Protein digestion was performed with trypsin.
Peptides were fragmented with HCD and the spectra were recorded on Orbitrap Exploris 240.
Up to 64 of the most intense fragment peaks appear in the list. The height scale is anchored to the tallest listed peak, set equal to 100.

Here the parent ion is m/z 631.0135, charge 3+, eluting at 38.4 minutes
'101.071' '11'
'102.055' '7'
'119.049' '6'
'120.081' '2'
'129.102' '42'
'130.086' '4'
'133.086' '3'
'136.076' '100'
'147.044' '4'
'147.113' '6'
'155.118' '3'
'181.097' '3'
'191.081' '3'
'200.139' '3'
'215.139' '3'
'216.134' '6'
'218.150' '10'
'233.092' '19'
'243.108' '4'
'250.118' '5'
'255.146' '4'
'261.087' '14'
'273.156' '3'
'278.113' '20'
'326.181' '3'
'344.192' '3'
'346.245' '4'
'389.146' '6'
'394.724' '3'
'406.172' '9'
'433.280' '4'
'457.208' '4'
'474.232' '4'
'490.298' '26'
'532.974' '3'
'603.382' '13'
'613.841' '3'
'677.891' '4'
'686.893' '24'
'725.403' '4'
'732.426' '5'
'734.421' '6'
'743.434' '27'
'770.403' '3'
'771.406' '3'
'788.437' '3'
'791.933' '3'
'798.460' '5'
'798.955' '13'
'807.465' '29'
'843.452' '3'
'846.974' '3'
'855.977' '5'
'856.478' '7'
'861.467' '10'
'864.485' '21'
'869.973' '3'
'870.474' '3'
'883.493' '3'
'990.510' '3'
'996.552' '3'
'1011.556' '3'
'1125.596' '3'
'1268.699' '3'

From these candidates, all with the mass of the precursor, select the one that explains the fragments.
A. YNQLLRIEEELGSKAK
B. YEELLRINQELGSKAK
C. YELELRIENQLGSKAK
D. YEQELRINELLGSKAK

Candidate A. b and y ions matched to peaks: 17 for A, 8 for B, 8 for C and 7 for D.

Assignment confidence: 0.99
Marked peaks: {"147.113": "y1", "218.150": "y2", "346.245": "y3", "433.280": "y4", "490.298": "y5", "603.382": "y6", "732.426": "y7", "861.467": "y8", "990.510": "y9", "686.893": "y12++", "743.434": "y13++", "807.465": "y14++", "864.485": "y15++", "278.113": "b2", "406.172": "b3", "788.437": "b6", "394.724": "b6++", "129.102": "y1-H2O", "130.086": "y1-NH3", "200.139": "y2-H2O", "843.452": "y8-H2O", "677.891": "y12-H2O++", "798.460": "y14-H2O++", "798.955": "y14-NH3++", "855.977": "y15-NH3++", "261.087": "b2-NH3", "389.146": "b3-NH3", "250.118": "a2", "216.134": "internal SK", "243.108": "internal NQ", "255.146": "internal GSK-H2O", "273.156": "internal GSK", "344.192": "internal GSKA", "101.071": "immonium Q", "102.055": "immonium E", "136.076": "immonium Y", "856.478": "y15-NH3++ iso1"}